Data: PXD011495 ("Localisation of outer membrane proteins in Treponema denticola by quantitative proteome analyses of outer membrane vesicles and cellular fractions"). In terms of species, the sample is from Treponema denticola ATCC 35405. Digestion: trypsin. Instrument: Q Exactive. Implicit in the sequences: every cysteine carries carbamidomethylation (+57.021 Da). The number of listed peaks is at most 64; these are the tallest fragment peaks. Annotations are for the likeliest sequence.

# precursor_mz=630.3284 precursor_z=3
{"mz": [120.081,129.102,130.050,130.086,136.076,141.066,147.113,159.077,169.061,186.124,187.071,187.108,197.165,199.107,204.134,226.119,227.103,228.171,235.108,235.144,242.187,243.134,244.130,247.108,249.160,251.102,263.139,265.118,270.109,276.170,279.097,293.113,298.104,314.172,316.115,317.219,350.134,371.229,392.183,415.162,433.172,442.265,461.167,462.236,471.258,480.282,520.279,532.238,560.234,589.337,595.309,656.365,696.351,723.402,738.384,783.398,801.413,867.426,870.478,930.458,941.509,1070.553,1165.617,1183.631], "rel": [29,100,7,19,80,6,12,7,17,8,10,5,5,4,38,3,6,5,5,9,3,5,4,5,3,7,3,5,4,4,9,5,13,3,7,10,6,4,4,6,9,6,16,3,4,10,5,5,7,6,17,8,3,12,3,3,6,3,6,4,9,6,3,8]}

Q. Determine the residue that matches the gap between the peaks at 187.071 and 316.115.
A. Gap 129.044: glutamate (E), residue mass 129.043.

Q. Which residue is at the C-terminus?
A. Residue: lysine (K).

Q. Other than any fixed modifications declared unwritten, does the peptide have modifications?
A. Negative.

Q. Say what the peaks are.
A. 147.113 y1 +K, 204.134 y2 +G, 317.219 y3 +L, 480.282 y4 +Y, 595.309 y5 +D, 723.402 y6 +K, 870.478 y7 +F, 941.509 y8 +A, 471.258 y8++, 1070.553 y9 +E, 1183.631 y10 +L, 656.365 y11++ +K, 187.071 b2 +EG, 316.115 b3 +E, 129.102 y1-H2O, 130.086 y1-NH3, 186.124 y2-H2O, 187.108 y2-NH3, 1165.617 y10-H2O, 169.061 b2-H2O, 298.104 b3-H2O, 461.167 b4-H2O, 560.234 b5-H2O, 801.413 b7-H2O, 930.458 b8-H2O, 696.351 b12-H2O++, 159.077 a2, 228.171 internal-VK, 235.144 internal-YV-CO, 242.187 internal-KL, 243.134 internal-LE, 244.130 internal-KD, 251.102 internal-DY-CO, 263.139 internal-YV, 265.118 internal-EY-CO, 276.170 internal-FK, 279.097 internal-DY, 293.113 internal-EY, 314.172 internal-LEA, 350.134 internal-GEY, 371.229 internal-KLE, 392.183 internal-EYV, 442.265 internal-KLEA, 462.236 internal-AFKD, 520.279 internal-EYVK, 120.081 Imm-F, 136.076 Imm-Y

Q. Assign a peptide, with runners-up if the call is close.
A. EGEYVKLEAFKDYLGK
Assignment confidence: almost certain, 99%

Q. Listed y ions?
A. y1, y2, y3, y4, y5, y6, y7, y8, y9, y10 and y11.

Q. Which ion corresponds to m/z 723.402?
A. The annotation at m/z 723.402 is y6, which stands for the last 6 residues (KDYLGK), charge 1+.

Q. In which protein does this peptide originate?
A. Peptide ABC transporter, peptide-binding protein OppA (oppA, Q73NT1), residues 215 to 230.

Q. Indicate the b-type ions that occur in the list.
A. b2 and b3.